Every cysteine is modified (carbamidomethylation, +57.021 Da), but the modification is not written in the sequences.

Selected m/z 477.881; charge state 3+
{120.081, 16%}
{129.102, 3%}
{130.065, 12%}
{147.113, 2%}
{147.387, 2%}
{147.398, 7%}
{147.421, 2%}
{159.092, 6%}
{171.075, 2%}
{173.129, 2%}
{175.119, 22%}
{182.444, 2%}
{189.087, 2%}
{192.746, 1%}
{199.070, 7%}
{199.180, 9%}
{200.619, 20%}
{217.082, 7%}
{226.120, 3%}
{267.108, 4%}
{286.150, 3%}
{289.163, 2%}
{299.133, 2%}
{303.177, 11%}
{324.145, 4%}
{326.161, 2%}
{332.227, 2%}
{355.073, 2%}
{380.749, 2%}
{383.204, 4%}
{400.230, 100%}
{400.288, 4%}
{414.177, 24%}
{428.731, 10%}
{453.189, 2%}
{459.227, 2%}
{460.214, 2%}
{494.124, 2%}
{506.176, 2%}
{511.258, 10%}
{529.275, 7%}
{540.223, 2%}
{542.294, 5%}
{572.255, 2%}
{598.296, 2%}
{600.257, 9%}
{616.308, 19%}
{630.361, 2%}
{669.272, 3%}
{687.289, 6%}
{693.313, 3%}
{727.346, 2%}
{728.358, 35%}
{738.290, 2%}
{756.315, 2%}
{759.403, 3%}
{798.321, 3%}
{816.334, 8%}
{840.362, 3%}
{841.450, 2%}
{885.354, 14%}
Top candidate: FEHWSESEPQR
Assignment confidence: high
Mods: none; Molecular formula: C63H86N18O21; Theoretical neutral mass: 1430.6215 Da; Intensity explained: 70%; Protein: LIM domain and actin-binding protein 1 isoform X1 (LOC113496135, A0A7E5VRU4); Species: Trichoplusia ni; Observed mass: 1430.621 Da
Annotation: {"y3": 400.230, "b3": 414.177, "y1": 175.119, "y3(2+)": 200.619, "y5": 616.308, "F immonium": 120.081, "b7-H2O": 885.354, "y2": 303.177, "y4-H2O": 511.258, "b4": 600.257, "b6": 816.334, "internal SE": 217.082, "y4": 529.275, "internal SE-H2O": 199.070, "W immonium": 159.092, "b5": 687.289, "internal HW": 324.145, "y3-NH3": 383.204, "internal EH": 267.108, "y2-NH3": 286.150, "b5-H2O": 669.272, "b6-H2O": 798.321, "internal PQ": 226.120, "y5-H2O": 598.296, "internal SE-CO": 189.087, "internal EHW": 453.189, "internal EHWS": 540.223}

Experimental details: Organisms in this study: Spodoptera frugiperda and Trichoplusia ni. Experimental condition: strain: High Five; material: cells; extract: tryptic peptides, high pH reversed-phase prefractionated; method: MaxQuant Andromeda peak list, HCD FTMS. Proteins were subjected to digestion with trypsin. Fragment m/z values are singly charged equivalents where a charge could be assigned, and as recorded otherwise.